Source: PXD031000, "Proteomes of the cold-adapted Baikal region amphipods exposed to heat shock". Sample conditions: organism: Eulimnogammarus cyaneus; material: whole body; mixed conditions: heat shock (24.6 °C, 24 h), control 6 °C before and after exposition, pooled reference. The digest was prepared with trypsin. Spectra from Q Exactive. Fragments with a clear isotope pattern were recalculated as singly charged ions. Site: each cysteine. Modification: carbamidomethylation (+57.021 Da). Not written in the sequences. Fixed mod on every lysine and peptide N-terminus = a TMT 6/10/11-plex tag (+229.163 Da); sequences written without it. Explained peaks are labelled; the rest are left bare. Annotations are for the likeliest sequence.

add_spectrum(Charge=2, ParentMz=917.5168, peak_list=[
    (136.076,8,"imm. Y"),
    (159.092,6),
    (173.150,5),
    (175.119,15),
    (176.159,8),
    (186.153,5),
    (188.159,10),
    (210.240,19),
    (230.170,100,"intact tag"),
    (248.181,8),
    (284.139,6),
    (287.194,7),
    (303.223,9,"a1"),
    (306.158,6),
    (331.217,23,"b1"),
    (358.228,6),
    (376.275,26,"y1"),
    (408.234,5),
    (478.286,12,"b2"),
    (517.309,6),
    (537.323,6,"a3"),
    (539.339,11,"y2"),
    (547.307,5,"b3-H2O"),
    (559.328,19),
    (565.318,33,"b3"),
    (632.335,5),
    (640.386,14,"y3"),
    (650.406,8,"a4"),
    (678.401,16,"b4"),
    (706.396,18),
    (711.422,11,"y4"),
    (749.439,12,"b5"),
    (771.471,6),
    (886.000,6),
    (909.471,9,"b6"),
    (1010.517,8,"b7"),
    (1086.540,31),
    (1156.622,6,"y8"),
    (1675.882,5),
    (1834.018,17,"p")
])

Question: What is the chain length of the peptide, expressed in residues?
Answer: The peptide is 12 residues long.

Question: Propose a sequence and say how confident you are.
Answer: TFSIACTIATYK, very strong

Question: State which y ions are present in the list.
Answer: y1, y2, y3, y4 and y8.

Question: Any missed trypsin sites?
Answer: Zero.

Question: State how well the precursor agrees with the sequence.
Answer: The error is +4.3 ppm relative to the theoretical m/z of 917.5129.

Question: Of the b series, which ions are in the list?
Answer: b1, b2, b3, b4, b5, b6 and b7.